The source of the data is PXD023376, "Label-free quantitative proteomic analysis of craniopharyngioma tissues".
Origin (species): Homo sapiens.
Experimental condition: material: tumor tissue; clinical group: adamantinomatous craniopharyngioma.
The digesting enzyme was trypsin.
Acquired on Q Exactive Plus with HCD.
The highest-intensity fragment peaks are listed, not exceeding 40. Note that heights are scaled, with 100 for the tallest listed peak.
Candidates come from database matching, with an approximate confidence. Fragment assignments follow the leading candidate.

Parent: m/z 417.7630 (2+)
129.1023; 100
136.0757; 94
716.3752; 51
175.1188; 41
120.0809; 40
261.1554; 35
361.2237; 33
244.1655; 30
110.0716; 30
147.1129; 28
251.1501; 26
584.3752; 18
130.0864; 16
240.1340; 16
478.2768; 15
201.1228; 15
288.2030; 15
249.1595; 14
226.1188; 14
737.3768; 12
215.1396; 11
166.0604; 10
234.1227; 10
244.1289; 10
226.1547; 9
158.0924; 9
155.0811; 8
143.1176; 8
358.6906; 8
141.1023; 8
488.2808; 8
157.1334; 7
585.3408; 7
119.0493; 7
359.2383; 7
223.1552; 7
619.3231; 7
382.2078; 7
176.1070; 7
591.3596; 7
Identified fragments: immonium H (110.0716); y1-H2O (129.1023); y1-NH3 (130.0864); y1 (147.1129); a2 (223.1552); y2-H2O (226.1547); y2 (244.1655); b2 (251.1501); y6²⁺ (361.2237); b4 (478.2768); y5 (584.3752); b5 (591.3596)
Sequence: LHLNLPK
Reliability: 99%
Formula: C39H67N11O9
Theoretical neutral mass: 833.5123 Da
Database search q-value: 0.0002
Observed mass: 833.511 Da
Order not fixed by the main ion series: L3-N4